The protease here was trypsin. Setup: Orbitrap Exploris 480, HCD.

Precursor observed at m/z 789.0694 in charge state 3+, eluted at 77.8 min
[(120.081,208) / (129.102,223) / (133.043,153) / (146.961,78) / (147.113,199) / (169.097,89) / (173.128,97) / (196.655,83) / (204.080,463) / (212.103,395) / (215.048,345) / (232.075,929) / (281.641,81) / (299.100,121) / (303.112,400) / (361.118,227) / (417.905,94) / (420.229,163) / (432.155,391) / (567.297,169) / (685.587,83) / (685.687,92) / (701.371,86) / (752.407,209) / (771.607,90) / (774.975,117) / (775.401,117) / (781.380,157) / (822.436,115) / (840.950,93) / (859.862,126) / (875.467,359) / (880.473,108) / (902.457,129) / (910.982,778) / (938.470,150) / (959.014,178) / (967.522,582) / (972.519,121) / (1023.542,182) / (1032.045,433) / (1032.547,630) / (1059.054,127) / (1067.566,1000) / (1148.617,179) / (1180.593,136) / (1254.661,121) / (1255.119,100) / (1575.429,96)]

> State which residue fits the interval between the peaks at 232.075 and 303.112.
The gap equals 71.037 and corresponds to alanine (A), which has a residue mass of 71.037.

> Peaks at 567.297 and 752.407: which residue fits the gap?
The step is 185.110; lysine (K) with carbamidomethylation has residue mass 185.116 and matches it.

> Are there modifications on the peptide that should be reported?
Yes. To be listed: carbamidomethylation on C2, carbamidomethylation on K15 and carbamidomethylation on C17.

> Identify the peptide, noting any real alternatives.
AC(cam)AEIAAQRTINWQK(cam)FC(cam)IK
Confidence in the match: very likely

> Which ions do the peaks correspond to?
Imm-F 120.081; y1-H2O 129.102; Imm-C(cam) 133.043; y1 147.113; a2 204.080; b2 232.075; b3 303.112; int(C(cam)AE) 361.118; y3 420.229; b4 432.155; y4 567.297; y5 752.407; y13^2+ 875.467; y6 880.473; y14^2+ 910.982; y15-NH3^2+ 959.014; y15^2+ 967.522; y16-NH3^2+ 1023.542; y16^2+ 1032.045; y16^2+ iso1 1032.547; y17-NH3^2+ 1059.054; y17^2+ 1067.566; y8 1180.593